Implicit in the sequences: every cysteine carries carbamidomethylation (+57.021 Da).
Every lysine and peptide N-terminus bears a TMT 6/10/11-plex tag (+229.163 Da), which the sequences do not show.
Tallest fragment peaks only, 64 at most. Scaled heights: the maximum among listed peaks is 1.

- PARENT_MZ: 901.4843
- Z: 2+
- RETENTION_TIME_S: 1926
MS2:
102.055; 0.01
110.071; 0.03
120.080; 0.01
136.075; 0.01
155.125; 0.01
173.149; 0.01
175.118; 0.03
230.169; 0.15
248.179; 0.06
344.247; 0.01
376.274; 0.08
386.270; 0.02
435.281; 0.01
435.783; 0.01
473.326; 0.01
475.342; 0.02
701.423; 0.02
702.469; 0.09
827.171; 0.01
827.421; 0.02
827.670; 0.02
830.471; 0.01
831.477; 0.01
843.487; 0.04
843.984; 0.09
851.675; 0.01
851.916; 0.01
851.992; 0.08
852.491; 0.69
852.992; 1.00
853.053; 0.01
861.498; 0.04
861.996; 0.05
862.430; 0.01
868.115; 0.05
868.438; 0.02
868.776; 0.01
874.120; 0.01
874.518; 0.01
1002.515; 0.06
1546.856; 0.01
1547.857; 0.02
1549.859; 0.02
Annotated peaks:
y1 376.274
y2 475.342
y5 702.469
y7 874.518
b1 386.270
b4-H3PO4 701.423
b5-H3PO4 830.471
b7-H3PO4 1002.515
precursor-H3PO4^2 852.491
immonium E 102.055
immonium F 120.080
intact tag 230.169
b5-H3PO4+i 831.477
precursor-H3PO4^2+i 852.992
Putative IDs:
* RFVS[+79.9663]EGDGGIVK (confident)
Modifications: phosphorylation on S4
Mass error: -0.0 ppm
Backbone bonds with an ion: 5 of 11
Source protein: Programmed cell death protein 4 (pdcd4a, F1QBM2)
Residues: 455-466
Organism: Danio rerio
Neutral mass: 1800.954 Da

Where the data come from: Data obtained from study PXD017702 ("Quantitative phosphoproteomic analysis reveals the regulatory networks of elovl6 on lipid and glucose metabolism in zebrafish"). Taxon: Danio rerio. Conditions of this sample: material: liver; extract: IMAC phosphopeptide enrichment; tmt mix: wild type and elovl6 knockout livers. Digestion protease: trypsin. Spectra were recorded on Q Exactive Plus using HCD fragmentation.